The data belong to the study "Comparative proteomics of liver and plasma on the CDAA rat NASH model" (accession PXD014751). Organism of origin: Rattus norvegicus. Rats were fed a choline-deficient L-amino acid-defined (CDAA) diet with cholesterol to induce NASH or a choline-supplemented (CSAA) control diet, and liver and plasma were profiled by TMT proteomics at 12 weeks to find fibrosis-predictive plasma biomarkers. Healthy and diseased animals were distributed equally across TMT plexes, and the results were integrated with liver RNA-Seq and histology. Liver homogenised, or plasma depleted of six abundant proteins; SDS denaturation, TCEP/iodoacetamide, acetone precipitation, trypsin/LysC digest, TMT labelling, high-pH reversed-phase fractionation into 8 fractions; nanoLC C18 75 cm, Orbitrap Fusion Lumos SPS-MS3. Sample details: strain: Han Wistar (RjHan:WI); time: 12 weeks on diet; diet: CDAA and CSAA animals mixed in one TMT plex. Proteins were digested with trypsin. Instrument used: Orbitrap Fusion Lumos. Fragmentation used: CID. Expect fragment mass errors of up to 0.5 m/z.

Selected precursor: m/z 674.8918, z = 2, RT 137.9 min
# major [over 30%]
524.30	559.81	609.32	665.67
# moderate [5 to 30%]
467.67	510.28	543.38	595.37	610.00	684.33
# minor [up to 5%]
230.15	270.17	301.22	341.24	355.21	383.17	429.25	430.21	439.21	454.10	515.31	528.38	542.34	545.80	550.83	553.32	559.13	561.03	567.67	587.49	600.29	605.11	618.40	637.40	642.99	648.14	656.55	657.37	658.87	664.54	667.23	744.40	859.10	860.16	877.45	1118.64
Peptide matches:
1. [TMT6plex]-AVQHPDGLAVL (near certain)
Modified residues: a TMT 6/10/11-plex tag on the N-terminus
Calculated mass: 1347.7713 Da
Cleavages seen: 6 of 10
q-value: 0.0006
Protein match: Carbonic anhydrase 2 (Ca2, P27139)
Protein's organism: Rattus norvegicus
Precursor neutral mass: 1347.769 Da
Order taken from the database: A1-Q3, P5-D6, G7-L8
What each peak is: 559.81 (b9++); 609.32 (b10++); 665.67 (prec-H2O++); 524.30 (b8++); 510.28 (b3-H2O); 684.33 (y7); 439.21 (b6++); 877.45 (b6); 528.38 (b3); 637.40 (a4)